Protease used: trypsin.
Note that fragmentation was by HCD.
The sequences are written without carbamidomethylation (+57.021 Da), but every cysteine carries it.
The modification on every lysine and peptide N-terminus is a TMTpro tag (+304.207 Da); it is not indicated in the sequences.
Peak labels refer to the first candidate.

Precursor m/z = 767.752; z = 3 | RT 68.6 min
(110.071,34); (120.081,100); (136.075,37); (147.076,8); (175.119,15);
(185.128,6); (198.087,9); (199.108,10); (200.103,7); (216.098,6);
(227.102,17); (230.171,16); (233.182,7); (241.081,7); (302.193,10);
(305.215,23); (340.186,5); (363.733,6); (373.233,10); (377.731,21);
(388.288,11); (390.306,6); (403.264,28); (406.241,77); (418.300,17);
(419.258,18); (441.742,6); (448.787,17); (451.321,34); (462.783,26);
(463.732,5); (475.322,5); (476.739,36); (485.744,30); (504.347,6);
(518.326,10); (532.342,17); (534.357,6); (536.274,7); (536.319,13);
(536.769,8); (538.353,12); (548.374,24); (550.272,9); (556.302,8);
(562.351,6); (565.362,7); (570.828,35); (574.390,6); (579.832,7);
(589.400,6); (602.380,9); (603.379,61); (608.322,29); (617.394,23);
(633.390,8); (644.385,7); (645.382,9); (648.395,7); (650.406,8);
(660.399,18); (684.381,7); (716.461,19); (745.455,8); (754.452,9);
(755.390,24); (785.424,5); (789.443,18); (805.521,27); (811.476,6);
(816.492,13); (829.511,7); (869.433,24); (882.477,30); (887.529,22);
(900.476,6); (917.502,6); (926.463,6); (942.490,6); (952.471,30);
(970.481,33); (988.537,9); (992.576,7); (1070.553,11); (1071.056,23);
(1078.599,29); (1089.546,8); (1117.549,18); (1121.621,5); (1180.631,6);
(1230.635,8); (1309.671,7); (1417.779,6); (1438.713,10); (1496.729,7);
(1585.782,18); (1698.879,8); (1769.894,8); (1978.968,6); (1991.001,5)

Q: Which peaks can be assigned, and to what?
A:
451.321 y1 +K
548.374 y2 +P
805.521 y4 +TR
403.264 y4^2
1180.631 y7 +EMD
1309.671 y8 +E
1438.713 y9 +E
1585.782 y10 +F
1698.879 y11 +L
1769.894 y12 +A
419.258 b1 +N
532.342 b2 +L
603.379 b3 +A
716.461 b4 +L
992.576 b6 +FE
1121.621 b7 +E
1496.729 b10 +EMD
504.347 a2
120.081 imm F
305.215 whole tag

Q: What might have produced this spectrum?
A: NLALFEEEMDTRPK - 99%

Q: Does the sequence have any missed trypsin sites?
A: No missed cleavages.